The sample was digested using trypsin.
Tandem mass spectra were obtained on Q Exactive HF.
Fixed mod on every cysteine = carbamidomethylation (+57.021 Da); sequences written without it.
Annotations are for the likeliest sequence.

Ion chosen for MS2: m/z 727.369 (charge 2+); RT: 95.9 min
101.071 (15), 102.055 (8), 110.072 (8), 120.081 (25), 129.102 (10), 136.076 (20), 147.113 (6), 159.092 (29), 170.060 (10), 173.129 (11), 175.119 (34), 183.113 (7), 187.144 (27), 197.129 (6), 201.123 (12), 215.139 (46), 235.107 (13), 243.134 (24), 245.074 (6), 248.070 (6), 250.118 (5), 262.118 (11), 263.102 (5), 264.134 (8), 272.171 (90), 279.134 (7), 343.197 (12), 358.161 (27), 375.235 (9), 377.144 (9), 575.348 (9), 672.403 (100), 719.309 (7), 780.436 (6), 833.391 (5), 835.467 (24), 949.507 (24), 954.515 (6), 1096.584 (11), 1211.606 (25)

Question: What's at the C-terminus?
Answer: Arginine, R.

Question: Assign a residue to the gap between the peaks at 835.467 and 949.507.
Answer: Gap of 114.040 observed, consistent with residue mass 114.043 for asparagine (N).

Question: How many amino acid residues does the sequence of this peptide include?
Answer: 12 residues in total.

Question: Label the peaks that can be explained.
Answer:
imm(E) 102.06
imm(F) 120.08
imm(Y) 136.08
internal SI-CO 173.13
y1 175.12
internal SI-H2O 183.11
internal SI 201.12
a2 215.14
internal DF-CO 235.11
b2 243.13
internal FN 262.12
internal DF 263.10
b3 358.16
y3 375.24
internal DFN 377.14
y5 575.35
y6 672.40
y7 835.47
y8 949.51
y9 1096.58
y10 1211.61

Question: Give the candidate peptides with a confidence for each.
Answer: IEDFNYPSITVR (confidence 99%)

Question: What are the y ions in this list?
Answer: y1, y3, y5, y6, y7, y8, y9 and y10.

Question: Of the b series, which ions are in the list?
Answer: b2 and b3.